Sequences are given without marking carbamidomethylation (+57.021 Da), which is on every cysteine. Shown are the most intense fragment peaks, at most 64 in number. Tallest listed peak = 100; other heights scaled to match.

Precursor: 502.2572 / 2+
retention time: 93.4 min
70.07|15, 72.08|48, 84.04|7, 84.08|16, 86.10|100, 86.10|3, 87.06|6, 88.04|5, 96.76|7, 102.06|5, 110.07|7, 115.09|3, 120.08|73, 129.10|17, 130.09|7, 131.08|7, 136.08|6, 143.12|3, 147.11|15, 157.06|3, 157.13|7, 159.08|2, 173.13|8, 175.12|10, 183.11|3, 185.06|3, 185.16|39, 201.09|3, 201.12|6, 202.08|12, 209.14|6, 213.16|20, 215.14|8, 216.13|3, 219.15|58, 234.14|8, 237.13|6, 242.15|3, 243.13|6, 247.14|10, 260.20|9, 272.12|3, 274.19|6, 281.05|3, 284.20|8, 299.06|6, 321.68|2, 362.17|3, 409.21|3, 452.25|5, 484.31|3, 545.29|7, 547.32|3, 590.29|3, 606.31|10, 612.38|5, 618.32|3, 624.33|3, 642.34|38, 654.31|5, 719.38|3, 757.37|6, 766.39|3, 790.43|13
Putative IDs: {"FVDPPVDSK": "near certain"}
Modifications: none
Share of listed intensity explained: 46%
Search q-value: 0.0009
Protein match: Large ribosomal subunit protein mL40 (TRIADDRAFT_57036, B3S0G1)
Location: 73-81
Measured neutral mass: 1002.500 Da
Order not shown by the fragments: F1-V2, P5-D7
Fragment matches: 70.07: imm. P, 72.08: imm. V, 84.08: imm. K-NH3, 88.04: imm. D, 120.08: imm. F, 129.10: y1-H2O, 130.09: y1-NH3, 147.11: y1, 216.13: y2-H2O, 219.15: a2, 234.14: y2, 247.14: b2, 321.68: y6++, 362.17: b3, 409.21: internal VDPP, 545.29: y5, 624.33: y6-H2O, 642.34: y6, 757.37: y7

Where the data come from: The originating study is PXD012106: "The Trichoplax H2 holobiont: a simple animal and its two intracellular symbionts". The material is from Trichoplax sp. H2. Recorded for this sample: material: whole animals. The proteins had been digested by trypsin. The instrument was Q Exactive, and the fragmentation method was HCD.